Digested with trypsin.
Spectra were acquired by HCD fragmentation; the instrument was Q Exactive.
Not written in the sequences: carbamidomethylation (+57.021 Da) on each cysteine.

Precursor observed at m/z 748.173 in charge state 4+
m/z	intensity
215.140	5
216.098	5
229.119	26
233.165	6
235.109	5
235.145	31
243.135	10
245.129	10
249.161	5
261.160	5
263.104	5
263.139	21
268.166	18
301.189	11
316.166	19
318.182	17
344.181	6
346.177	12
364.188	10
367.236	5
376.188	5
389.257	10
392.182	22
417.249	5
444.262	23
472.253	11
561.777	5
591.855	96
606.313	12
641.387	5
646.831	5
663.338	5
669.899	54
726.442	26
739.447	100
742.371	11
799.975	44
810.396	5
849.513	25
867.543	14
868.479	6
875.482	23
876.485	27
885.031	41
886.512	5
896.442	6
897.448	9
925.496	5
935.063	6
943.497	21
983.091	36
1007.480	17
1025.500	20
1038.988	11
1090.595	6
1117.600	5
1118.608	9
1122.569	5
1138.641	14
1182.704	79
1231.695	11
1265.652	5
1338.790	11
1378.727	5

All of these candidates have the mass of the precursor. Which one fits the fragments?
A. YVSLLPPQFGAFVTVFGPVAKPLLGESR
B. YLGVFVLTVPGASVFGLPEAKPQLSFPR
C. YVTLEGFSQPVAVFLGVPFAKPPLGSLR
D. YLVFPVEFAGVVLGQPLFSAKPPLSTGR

C (YVTLEGFSQPVAVFLGVPFAKPPLGSLR). Matches among the b and y ions: 1 for A, 0 for B, 19 for C and 0 for D.

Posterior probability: 0.99
Annotation: 215.14: TL internal | 216.10: SQ internal | 233.17: FL-CO internal | 235.11: FS internal | 235.15: a2 | 243.14: LE internal | 245.13: b2-H2O | 261.16: FL internal | 263.14: b2 | 268.17: PVA internal | 316.17: PFA internal | 318.18: AVF internal | 344.18: TLE internal | 346.18: b3-H2O | 364.19: b3 | 367.24: PVAV internal | 417.25: VAVF internal | 444.26: PFAK internal | 591.86: y11++ | 606.31: b5 | 641.39: y12++ | 663.34: b6 | 669.90: y13++ | 726.44: y14++ | 739.45: y7 | 799.98: y15++ | 810.40: b7 | 849.51: y16++ | 867.54: y8 | 885.03: y17++ | 897.45: b8 | 983.09: y19++ | 1007.48: b9-H2O | 1025.50: b9 | 1117.60: b21-NH3++ | 1182.70: y11 | 1338.79: y13